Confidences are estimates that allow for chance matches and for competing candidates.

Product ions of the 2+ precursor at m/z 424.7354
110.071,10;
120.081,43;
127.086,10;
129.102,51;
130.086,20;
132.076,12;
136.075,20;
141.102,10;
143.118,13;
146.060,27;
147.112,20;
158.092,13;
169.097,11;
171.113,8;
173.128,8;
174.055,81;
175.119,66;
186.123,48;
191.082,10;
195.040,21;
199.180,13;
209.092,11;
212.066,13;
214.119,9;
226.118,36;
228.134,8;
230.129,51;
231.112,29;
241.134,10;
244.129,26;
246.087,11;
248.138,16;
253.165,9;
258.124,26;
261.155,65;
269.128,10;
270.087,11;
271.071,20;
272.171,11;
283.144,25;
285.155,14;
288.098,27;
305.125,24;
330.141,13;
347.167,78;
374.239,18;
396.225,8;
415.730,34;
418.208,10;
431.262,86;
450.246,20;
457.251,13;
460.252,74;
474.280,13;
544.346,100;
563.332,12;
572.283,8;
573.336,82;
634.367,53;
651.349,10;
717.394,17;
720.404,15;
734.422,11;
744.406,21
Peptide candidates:
- NW[+3.9949]LGLNK - 0.90
Modified residues: oxidation to kynurenine on W2; Elemental formula: C38H61N11O11; Mass error: +1.2 ppm; From protein: Malate synthase G (glcB, P9WK17); Residues: 290-296; Taxon: Mycobacterium tuberculosis
Ion assignments: y1 at 147.112 | y2 at 261.155 | y3 at 374.239 | y4 at 431.262 | y5 at 544.346 | y6 at 734.422 | b2 at 305.125 | b3 at 418.208 | y1-H2O at 129.102 | y1-NH3 at 130.086 | y2-NH3 at 244.129 | y6-NH3 at 717.394 | b2-NH3 at 288.098 | precursor-H2O^2+ at 415.730 | int GLN at 285.155

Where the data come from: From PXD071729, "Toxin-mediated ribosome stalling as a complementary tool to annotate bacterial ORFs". Biological source: Mycobacterium tuberculosis H37Rv. Cleaved with trypsin. Spectra were acquired on Orbitrap Eclipse.